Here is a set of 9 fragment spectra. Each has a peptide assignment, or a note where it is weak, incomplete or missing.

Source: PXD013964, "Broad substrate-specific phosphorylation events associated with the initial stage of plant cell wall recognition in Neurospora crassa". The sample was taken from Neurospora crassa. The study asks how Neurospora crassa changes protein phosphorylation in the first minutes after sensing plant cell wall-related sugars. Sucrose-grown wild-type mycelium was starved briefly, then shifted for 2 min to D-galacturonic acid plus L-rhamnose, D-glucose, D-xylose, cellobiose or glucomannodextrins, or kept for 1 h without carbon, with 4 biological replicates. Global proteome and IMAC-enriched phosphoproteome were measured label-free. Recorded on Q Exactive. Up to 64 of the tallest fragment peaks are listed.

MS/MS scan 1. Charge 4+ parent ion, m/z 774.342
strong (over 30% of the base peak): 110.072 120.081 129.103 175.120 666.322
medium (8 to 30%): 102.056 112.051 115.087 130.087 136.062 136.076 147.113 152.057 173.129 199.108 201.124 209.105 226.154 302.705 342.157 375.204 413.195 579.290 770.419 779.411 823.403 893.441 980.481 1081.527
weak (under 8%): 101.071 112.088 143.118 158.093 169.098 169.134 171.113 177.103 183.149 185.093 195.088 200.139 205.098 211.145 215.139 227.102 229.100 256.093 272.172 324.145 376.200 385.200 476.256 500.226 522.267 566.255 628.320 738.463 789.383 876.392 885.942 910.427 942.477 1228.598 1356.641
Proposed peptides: not identified
Measured neutral mass: 3093.339 Da

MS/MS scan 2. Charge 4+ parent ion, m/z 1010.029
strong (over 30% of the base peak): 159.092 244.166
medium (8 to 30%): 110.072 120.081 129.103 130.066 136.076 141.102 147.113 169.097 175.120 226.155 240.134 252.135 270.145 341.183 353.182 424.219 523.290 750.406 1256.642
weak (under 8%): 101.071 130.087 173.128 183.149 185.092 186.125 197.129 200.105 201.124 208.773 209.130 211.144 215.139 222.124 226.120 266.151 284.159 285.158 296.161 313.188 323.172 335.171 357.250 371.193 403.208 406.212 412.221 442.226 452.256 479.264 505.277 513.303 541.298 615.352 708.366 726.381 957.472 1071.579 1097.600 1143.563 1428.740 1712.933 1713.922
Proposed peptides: unidentified
Measured neutral mass: 4036.087 Da

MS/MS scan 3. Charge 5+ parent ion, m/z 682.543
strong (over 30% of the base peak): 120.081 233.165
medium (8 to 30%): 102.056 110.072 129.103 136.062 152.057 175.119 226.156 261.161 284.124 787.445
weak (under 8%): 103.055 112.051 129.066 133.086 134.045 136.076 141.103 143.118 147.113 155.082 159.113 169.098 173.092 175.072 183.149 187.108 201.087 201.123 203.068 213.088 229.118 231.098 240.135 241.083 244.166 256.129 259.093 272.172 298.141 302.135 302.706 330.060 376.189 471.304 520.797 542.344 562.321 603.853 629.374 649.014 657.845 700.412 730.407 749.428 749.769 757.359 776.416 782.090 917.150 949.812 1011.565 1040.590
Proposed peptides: no reliable match
Measured neutral mass: 3407.679 Da

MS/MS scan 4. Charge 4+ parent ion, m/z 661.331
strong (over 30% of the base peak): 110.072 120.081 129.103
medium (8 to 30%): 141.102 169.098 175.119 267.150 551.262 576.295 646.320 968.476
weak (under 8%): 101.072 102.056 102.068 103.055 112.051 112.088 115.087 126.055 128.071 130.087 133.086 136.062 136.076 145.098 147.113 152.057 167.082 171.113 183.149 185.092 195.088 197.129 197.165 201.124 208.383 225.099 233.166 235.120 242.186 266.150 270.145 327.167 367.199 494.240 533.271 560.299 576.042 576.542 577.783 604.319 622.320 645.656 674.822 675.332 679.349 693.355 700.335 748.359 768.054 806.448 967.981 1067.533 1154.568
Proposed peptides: no confident match
Measured neutral mass: 2641.295 Da

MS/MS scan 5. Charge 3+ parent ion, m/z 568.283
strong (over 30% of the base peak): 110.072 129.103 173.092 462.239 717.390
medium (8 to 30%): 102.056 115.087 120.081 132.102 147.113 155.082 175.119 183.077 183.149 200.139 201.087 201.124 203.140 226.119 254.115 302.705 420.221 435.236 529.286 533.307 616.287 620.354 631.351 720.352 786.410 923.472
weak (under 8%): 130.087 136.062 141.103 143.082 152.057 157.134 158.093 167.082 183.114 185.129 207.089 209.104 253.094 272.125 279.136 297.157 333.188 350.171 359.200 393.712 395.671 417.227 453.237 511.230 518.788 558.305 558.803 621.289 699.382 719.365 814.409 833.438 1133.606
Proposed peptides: no peptide assigned
Measured neutral mass: 1701.827 Da

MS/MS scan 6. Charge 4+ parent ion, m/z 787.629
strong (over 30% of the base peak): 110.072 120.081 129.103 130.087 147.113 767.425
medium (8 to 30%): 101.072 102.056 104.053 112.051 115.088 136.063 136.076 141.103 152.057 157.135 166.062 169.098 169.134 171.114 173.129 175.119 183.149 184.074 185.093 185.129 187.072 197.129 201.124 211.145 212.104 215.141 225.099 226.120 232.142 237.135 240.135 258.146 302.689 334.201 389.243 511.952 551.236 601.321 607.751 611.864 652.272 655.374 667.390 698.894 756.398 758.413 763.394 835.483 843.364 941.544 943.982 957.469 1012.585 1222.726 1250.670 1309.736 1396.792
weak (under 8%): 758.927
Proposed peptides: not identified
Measured neutral mass: 3146.487 Da

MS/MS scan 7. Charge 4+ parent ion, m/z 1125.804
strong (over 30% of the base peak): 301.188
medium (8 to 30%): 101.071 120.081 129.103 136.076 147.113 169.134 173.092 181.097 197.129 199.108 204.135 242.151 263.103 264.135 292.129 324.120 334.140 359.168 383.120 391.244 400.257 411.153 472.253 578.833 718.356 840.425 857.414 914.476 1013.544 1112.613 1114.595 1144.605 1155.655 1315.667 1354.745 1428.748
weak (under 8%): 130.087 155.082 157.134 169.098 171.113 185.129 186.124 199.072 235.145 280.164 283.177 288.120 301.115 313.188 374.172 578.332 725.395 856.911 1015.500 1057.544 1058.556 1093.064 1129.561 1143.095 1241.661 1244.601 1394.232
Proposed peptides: no reliable match
Measured neutral mass: 4499.187 Da

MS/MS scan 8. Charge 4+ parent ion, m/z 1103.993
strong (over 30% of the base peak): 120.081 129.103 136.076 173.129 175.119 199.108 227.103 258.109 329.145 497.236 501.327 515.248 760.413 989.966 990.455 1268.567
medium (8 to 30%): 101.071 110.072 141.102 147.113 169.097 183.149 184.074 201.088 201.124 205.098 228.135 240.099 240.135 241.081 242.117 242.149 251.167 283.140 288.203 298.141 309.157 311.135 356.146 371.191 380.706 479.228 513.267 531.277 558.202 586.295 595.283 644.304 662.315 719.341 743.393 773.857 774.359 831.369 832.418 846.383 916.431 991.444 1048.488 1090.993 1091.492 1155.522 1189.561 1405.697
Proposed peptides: not identified
Measured neutral mass: 4411.943 Da

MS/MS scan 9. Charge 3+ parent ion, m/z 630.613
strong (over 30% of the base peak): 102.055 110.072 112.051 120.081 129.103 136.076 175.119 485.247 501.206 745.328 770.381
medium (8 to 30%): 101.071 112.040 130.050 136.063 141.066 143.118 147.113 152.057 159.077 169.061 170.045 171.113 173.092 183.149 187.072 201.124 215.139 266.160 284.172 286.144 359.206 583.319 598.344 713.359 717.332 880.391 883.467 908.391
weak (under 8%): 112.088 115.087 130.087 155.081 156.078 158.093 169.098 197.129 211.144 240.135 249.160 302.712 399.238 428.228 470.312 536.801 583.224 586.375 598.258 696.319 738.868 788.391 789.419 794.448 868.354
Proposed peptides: not identified
Measured neutral mass: 1888.817 Da